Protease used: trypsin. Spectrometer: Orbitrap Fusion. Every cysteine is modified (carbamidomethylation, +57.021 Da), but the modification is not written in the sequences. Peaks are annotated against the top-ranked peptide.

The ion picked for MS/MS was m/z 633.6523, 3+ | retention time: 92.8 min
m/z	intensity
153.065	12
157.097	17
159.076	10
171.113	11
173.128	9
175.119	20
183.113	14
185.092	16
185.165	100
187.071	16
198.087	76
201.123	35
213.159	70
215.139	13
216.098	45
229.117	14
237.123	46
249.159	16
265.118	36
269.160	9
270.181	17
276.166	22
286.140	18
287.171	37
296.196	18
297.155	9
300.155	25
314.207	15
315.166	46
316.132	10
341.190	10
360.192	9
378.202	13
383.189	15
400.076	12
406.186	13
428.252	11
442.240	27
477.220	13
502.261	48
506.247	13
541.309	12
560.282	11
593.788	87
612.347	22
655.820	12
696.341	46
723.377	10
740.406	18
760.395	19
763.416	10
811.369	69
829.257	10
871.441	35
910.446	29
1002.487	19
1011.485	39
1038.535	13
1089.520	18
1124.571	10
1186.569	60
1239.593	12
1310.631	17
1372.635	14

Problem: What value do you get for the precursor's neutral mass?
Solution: (m/z − 1.00728) × 3 = 1897.935 Da.

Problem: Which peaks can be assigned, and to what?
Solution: 198.087 b3-H2O+; 216.098 b3+; 270.181 int(IVG); 286.140 int(VGE); 287.171 a4+; 297.155 b4-H2O+; 315.166 b4+; 316.132 int(PSM); 341.190 y3+; 383.189 int(VGEP); 428.252 b5+; 442.240 y4+; 541.309 y5+; 593.788 y11++; 612.347 y6+; 723.377 y7-NH3+; 740.406 y7+; 871.441 y8+; 1002.487 y9+; 1089.520 y10+; 1186.569 y11+; 1372.635 y13+

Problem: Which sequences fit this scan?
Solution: GSAVIVGEPSMMQAVTGHK, probability 0.99